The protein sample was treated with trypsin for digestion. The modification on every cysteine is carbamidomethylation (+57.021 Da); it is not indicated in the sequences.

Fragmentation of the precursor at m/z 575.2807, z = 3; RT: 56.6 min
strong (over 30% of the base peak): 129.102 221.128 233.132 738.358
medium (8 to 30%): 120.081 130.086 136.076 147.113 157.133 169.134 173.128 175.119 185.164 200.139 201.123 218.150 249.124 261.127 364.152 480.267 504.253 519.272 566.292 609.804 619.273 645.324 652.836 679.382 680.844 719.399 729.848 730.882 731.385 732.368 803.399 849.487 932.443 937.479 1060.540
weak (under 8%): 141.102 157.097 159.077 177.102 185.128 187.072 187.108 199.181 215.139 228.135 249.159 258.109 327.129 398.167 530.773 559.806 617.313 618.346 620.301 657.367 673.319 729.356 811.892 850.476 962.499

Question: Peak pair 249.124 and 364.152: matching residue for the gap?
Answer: The residue mass of aspartate (D) is 115.027, which matches the gap of 115.028.

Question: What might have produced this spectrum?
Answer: TFDAASAKEALDNNTR
ID confidence: 0.99

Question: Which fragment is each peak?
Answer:
120.081  Imm-F
157.133  internal AL-CO
159.077  internal AS
175.119  y1+
185.128  internal AL
187.072  internal DA
200.139  internal AK
221.128  a2+
249.124  b2+
258.109  internal DAA
364.152  b3+
504.253  y4+
530.773  y9++
566.292  y10++
609.804  y11++
619.273  y5+
645.324  y12++
680.844  y13++
729.356  y14-H2O++
729.848  y14-NH3++
732.368  y6+
738.358  y14++
803.399  y7+
811.892  y15++
932.443  y8+
1060.540  y9+

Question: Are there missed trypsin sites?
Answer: Count: 1. Location: after K8.

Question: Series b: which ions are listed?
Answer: b2 and b3.